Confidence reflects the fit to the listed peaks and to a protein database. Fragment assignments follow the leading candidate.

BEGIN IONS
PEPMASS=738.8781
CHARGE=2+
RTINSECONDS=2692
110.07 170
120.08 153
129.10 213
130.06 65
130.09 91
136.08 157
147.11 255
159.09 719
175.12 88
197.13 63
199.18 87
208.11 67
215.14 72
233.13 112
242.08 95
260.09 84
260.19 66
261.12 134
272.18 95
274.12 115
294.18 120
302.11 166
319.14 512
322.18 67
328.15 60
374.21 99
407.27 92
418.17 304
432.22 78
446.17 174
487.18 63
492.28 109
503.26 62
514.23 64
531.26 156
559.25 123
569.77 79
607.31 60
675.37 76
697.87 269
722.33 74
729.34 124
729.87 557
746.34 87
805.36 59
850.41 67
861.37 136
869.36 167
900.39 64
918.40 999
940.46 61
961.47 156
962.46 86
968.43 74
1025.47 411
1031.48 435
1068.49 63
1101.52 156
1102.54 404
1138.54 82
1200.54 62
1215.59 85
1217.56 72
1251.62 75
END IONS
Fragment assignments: 129.10 y1-18, 130.09 y1-17, 147.11 y1, 208.11 b2-18, 260.19 y2, 322.18 b3-17, 374.21 y3-17, 492.28 b5-17, 569.77 y10(2+), 607.31 y5, 722.33 y6, 729.87 parent-18(2+), 805.36 y7-64, 869.36 y7, 968.43 y8, 1025.47 y9, 1068.49 b10-18, 1138.54 y10, 1217.56 b11, 1251.62 y11
Candidates:
1) QPLLGVM[+15.9949]DTDMIK, high, 99%
Modified residues: oxidation on M7
Theoretical neutral mass: 1475.7364 Da
Matched intensity: 27%
Cleavages seen: 9 of 12
Observed mass: 1475.742 Da
Residues whose order the peaks leave open: Q1-P2, T9-M11

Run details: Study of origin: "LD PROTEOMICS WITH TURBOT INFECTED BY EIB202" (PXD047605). The sample was sourced from Scophthalmus maximus. Recorded for this sample: material: liver lipid droplets; time: 48 hours post-injection; treatment: PBS injection (control). Proteins were proteolysed with trypsin. Fragmentation was carried out by HCD, with Q Exactive HF as the instrument.